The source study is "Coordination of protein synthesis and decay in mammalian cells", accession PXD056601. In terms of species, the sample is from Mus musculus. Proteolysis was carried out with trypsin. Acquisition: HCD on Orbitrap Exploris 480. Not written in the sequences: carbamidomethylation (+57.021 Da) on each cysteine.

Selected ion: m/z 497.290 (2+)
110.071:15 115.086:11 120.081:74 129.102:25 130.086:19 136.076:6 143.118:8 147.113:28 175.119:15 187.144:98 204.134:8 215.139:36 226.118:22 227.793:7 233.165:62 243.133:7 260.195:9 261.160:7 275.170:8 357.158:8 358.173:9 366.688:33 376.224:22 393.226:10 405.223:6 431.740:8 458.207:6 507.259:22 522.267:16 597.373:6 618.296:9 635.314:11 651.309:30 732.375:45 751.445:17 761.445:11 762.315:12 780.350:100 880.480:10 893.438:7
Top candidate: LEGPHLSLK
Confidence: confident, 99%
Molecular formula: C45H76N12O13; Share of listed intensity explained: 24%; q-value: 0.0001; Protein match: AHNAK nucleoprotein (Ahnak, E9Q616); Organism: Mus musculus; Observed mass: 992.565 Da; Stretches of unproven order: G3-P4, H5-S7
What each peak is: 215.139: a2, 147.113: y1, 129.102: y1-H2O, 376.224: y7^2, 130.086: y1-NH3, 751.445: y7, 110.071: Imm-H, 880.480: y8, 260.195: y2, 431.740: y8-H2O^2, 243.133: b2, 405.223: GPHL internal, 597.373: y5